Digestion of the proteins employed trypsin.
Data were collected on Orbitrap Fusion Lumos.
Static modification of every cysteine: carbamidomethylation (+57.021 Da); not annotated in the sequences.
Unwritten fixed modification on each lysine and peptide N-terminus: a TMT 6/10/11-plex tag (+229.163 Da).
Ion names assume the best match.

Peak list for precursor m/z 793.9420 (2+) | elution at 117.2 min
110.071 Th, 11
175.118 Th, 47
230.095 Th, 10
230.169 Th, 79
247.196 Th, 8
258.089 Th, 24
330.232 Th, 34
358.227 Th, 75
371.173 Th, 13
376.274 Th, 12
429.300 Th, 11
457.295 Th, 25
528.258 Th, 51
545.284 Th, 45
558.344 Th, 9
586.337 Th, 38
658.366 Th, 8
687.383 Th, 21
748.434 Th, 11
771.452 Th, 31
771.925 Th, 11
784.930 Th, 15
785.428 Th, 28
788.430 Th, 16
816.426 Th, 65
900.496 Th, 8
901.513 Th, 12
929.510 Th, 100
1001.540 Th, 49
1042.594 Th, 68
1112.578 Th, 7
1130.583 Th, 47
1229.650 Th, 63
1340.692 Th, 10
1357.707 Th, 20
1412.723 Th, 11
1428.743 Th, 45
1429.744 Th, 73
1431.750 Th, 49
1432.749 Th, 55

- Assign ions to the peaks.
  175.118 (y1 +R); 545.284 (y4 +PCL); 658.366 (y5 +L); 771.452 (y6 +L); 900.496 (y7 +E); 1001.540 (y8 +T); 1130.583 (y9 +E); 1229.650 (y10 +V); 358.227 (b1 +Q); 457.295 (b2 +V); 586.337 (b3 +E); 687.383 (b4 +T); 816.426 (b5 +E); 929.510 (b6 +L); 1042.594 (b7 +L); 528.258 (y4-NH3); 1112.578 (y9-H2O); 330.232 (a1); 429.300 (a2); 558.344 (a3); 788.430 (a5); 901.513 (a6); 784.930 (precursor-H2O++); 785.428 (precursor-NH3++); 230.095 (int(PC-CO)); 258.089 (int(PC)); 371.173 (int(LPC)); 230.169 (whole tag)

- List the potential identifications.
  QVETELLPCLR
Assignment confidence: confident

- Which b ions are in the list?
  b1, b2, b3, b4, b5, b6 and b7.

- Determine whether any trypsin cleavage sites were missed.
  Missed cleavages: none.

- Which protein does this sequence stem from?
  NADP-dependent oxidoreductase domain-containing protein (A0ABI7ZPU9), residues 180 to 190.